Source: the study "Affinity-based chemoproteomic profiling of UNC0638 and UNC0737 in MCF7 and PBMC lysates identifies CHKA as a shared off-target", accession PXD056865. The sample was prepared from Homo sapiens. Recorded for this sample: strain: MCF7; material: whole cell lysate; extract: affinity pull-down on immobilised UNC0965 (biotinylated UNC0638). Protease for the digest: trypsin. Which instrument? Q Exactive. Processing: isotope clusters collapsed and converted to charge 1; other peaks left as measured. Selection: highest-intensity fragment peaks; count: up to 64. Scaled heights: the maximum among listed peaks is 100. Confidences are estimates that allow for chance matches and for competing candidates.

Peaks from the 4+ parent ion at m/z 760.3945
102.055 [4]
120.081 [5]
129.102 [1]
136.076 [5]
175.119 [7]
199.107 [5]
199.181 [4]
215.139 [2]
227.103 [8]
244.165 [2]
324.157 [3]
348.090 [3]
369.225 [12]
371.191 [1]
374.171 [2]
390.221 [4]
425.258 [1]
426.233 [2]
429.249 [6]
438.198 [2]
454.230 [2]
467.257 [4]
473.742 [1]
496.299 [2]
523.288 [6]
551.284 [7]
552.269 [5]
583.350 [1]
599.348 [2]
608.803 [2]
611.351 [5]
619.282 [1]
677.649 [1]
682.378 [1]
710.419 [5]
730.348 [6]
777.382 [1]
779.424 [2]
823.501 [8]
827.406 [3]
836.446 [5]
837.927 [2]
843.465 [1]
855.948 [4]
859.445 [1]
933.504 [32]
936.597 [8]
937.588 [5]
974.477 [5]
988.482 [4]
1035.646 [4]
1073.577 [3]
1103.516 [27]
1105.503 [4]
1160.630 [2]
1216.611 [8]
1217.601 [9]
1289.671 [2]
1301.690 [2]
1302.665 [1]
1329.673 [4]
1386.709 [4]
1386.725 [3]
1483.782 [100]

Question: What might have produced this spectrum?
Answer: DPVRDFPFELIPEPPEGGLPGPWALHR
Assignment confidence: 0.99
Could also be: -

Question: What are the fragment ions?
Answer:
mz,ion
102.055,immonium E
120.081,immonium F
175.119,y1
199.107,int. PE-CO
227.103,int. PE
324.157,int. PEP
374.171,int. PFE
390.221,y6++
425.258,y3
438.198,int. PPEGG
454.230,int. PEGGL
467.257,y8++
496.299,y4
551.284,int. PPEGGL
552.269,b9++
608.803,b10++
682.378,y5
730.348,b6
779.424,y6
827.406,b7
836.446,y7
933.504,y8
974.477,b8
988.482,b18-NH3++
1103.516,b9
1160.630,y11
1216.611,b10
1289.671,y12
1301.690,a11
1329.673,b11
1386.725,y13
1483.782,y14

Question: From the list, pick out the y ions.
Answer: y1, y3, y4, y5, y6, y7, y8, y11, y12, y13 and y14.

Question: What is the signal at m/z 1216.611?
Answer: The peak at m/z 1216.611 is b10: the first 10 residues (DPVRDFPFEL), charge 1+.